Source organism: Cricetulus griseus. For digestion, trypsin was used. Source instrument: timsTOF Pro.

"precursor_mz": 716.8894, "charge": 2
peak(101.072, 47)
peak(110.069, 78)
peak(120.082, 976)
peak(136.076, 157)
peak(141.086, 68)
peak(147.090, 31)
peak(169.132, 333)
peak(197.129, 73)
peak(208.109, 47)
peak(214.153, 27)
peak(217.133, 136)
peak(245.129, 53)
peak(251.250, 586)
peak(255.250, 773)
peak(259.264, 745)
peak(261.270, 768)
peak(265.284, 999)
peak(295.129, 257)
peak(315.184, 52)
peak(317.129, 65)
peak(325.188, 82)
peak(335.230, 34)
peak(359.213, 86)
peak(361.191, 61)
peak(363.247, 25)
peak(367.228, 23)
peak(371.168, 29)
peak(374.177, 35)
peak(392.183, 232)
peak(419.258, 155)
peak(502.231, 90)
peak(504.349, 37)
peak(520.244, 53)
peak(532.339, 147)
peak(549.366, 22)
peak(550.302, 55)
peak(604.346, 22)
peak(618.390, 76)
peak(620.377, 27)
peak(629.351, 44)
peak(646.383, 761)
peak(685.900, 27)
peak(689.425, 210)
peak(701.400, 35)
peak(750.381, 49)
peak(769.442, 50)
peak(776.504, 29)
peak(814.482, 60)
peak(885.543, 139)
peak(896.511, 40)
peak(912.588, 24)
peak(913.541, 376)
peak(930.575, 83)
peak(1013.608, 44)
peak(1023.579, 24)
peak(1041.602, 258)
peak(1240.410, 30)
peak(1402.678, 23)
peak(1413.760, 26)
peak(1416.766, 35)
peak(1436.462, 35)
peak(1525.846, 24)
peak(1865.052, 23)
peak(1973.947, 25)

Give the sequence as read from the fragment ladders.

Neutral precursor mass: 1431.764 Da, from m/z 716.8894 at charge 2+.

y ions read from the C-terminal end; the starting point is water plus a proton (19.018):
y2 295.129: +276.111 = tentatively E + F, order unknown
y3 392.183: +97.054 = P
y4 520.244: +128.061 = Q
From the last y ion up to MH+: 912.53 = a gap that this step does not resolve

We read the b series from the N-terminus, starting from a proton (1.007):
b1 419.258: +418.251 = N with the terminal +304.21
b2 532.339: +113.081 = L/I
b3 646.383: +114.044 = N
b5 814.482: +168.099 = tentatively A + P, order unknown
b6 913.541: +99.059 = V
b7 1041.602: +128.061 = Q
What is left from the last b ion to MH+ less water: 373.16 = a gap that this step does not resolve

So far the sequence reads [TMTpro]-NLN[gap 168.099]VQP[gap 276.111], with masses in place of the unread parts. Read L as L or I.

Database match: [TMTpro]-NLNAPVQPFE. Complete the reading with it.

AP accounts for the 168.099 gap (calc. 168.090).
FE accounts for the 276.111 gap (calc. 276.111).
Calculated mass 1431.768 Da; observed 1431.764 Da.

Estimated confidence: high, 99%
Labelled peaks:
120.082 immonium F
646.383 b(3)
913.541 b(6)
1041.602 b(7)
295.129 y(2)
392.183 y(3)
419.258 b(1)
532.339 b(2)
885.543 a(6)
502.231 y(4)-H2O
325.188 internal PVQ
618.390 a(3)
814.482 b(5)
520.244 y(4)
101.072 immonium Q
1013.608 a(7)
629.351 b(3)-NH3
896.511 b(6)-NH3
504.349 a(2)
374.177 y(3)-H2O
1023.579 b(7)-H2O